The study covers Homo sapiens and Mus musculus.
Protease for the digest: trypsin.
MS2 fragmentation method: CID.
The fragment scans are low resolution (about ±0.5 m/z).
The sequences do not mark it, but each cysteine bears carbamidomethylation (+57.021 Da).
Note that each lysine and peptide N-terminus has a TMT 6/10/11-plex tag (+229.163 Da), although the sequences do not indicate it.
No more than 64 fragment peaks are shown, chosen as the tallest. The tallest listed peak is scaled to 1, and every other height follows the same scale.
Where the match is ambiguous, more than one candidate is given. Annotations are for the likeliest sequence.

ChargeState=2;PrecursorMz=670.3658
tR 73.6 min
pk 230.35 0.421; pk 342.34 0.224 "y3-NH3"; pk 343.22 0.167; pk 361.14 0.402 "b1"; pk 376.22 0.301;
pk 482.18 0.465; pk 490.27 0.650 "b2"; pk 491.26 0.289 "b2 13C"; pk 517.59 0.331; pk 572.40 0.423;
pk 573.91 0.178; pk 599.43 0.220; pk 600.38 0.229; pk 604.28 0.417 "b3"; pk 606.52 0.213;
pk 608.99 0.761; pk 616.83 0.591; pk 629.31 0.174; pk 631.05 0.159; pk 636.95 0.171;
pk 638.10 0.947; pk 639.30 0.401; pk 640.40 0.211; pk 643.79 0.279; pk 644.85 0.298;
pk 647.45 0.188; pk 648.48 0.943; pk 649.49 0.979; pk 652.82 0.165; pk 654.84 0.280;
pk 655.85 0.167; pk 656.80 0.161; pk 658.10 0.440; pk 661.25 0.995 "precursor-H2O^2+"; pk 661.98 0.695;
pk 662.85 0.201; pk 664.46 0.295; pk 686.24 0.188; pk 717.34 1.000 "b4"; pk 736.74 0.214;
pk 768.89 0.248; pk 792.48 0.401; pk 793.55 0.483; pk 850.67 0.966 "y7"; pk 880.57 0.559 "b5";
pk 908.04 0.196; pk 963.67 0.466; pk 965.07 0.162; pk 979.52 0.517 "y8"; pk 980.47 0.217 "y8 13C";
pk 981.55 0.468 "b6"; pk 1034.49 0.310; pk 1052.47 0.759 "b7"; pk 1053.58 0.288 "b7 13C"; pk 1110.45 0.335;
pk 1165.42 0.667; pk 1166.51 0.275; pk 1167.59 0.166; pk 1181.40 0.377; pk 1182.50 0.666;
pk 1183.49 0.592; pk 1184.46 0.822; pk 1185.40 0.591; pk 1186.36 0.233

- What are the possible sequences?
  MENLYTALR, very strong, 99%

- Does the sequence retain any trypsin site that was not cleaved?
  No.

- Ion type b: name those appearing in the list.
  b1, b2, b3, b4, b5, b6 and b7.